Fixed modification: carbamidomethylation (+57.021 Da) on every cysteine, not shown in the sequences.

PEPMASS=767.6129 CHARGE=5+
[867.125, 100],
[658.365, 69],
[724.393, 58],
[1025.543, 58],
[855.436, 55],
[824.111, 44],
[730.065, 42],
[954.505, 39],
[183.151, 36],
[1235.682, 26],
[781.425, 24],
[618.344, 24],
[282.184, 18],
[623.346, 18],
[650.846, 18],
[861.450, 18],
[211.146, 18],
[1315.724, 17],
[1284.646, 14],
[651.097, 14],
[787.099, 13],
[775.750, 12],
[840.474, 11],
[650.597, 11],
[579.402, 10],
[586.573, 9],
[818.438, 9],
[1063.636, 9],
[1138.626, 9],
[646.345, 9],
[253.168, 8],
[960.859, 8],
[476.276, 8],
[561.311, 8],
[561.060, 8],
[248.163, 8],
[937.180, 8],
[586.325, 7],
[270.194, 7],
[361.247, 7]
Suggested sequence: LRPVLPTQSAHDPPAVHLSNGPGQEPIAVMTFDLTK
Confidence in the match: 99%
Other contenders: none close
Monoisotopic mass: 3832.9934 Da; Error: +9.0 ppm; Bond coverage: 18 of 35; Taxon: Homo sapiens; Order not shown by the fragments: L1-R2, P3-L5, P6-A10, H11-D12, P13-V16, H17-G21, P22-G23, T35-K36
Identified fragments: 183.151 is int. LP-CO, 211.146 is int. LP, 248.163 is y2, 253.168 is b2-NH3, 270.194 is b2, 282.184 is int. PIA, 361.247 is y3, 476.276 is y4, 579.402 is b5, 618.344 is y11++, 623.346 is y5, 658.365 is b12++, 724.393 is y6, 730.065 is b21+++, 781.425 is b23+++, 824.111 is b24+++, 840.474 is b16++, 855.436 is y7, 867.125 is b25+++, 937.180 is b27+++, 954.505 is y8, 960.859 is b28+++, 1025.543 is y9, 1063.636 is b10, 1138.626 is y10, 1235.682 is y11, 1315.724 is b12

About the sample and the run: Sample source (organism): Homo sapiens. Ions fragmented via HCD.